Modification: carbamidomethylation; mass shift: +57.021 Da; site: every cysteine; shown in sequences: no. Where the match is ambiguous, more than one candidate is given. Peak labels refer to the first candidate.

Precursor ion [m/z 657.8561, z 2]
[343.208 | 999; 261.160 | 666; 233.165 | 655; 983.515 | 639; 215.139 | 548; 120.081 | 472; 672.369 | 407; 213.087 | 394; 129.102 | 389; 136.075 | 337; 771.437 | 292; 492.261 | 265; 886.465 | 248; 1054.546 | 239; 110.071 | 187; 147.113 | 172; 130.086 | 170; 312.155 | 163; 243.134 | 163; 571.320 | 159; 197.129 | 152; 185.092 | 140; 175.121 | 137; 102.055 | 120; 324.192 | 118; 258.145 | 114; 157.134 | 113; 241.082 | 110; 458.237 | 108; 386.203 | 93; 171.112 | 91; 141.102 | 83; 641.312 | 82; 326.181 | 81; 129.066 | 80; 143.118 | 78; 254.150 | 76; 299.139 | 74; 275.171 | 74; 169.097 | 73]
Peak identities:
- 175.121: y1
- 343.208: y3
- 458.237: y4
- 571.320: y5
- 672.369: y6
- 771.437: y7
- 886.465: y8
- 983.515: y9
- 492.261: y9++
- 1054.546: y10
- 261.160: b2
- 326.181: y3-NH3
- 233.165: a2
- 141.102: int(AP-CO)
- 169.097: int(AP)
- 185.092: int(PD-CO)
- 197.129: int(TL-H2O)
- 213.087: int(PD)
- 215.139: int(TL)
- 312.155: int(PDV)
- 641.312: int(PDVTLD)
- 120.081: Imm-F
Peptide call: LFAPDVTLDPAR, probability 99%
Formula: C60H95N15O18 | Monoisotopic mass: 1313.6980 Da | Precursor error: -0.2 ppm | Matched intensity: 73% | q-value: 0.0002 | Order not fixed by the main ion series: L1-F2, P10-A11

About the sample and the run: The biological material was derived from Dreissena rostriformis bugensis. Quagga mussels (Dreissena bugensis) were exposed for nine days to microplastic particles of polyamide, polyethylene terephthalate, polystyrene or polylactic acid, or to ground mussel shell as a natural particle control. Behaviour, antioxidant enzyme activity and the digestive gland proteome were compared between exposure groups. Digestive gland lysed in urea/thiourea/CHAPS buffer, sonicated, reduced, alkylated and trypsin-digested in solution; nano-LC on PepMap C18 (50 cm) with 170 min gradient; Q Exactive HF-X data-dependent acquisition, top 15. Recorded for this sample: material: digestive gland. The protein sample was treated with trypsin for digestion. What were the spectra measured on? Q Exactive HF-X.